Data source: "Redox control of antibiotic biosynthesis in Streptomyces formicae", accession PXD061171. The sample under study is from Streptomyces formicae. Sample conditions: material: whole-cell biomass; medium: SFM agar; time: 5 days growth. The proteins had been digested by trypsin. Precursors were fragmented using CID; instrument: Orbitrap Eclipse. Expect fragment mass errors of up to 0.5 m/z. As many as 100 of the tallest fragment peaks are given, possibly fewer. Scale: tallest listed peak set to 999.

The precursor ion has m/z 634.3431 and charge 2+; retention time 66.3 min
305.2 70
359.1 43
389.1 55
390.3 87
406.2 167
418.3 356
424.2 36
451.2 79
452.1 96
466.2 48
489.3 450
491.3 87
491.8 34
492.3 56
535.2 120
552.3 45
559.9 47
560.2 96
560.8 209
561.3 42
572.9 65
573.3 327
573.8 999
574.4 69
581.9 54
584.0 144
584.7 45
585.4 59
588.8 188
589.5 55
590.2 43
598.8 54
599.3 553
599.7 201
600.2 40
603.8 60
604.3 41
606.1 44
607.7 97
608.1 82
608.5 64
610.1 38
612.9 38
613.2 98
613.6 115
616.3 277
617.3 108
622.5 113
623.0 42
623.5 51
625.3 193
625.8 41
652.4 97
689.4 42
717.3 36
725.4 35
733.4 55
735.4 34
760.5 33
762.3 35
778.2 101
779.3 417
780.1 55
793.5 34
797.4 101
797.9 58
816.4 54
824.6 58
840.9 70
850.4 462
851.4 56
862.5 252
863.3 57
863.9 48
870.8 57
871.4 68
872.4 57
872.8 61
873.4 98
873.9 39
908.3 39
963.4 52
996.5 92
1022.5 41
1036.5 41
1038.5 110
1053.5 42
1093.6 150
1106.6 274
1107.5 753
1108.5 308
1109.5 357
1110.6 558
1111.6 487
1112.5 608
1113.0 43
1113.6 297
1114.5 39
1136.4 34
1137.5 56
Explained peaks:
  406.2 y3 +C[Carbamidomethyl]AR
  535.2 y4 +E
  779.3 y6 +PF
  850.4 y7 +A
  418.3 b1 +[TMTpro]-L
  489.3 b2 +A
  733.4 b4 +PF
  862.5 b5 +E
  1022.5 b6 +C[Carbamidomethyl]
  1093.6 b7 +A
  389.1 y3-NH3
  390.3 a1
  625.3 p-H2O++
  851.4 y7 isotope
  863.3 b5 isotope
Likeliest peptide: [TMTpro]-LAPFEC[Carbamidomethyl]AR (99%)
Modified residues: a TMTpro tag on the N-terminus and carbamidomethylation on C6
Molecular formula: C50[13C]7H91N13[15N]2O15S
Calculated monoisotopic mass: 1266.6715 Da
Observed mass: 1266.672 Da
Residues the ladder does not order: P3-F4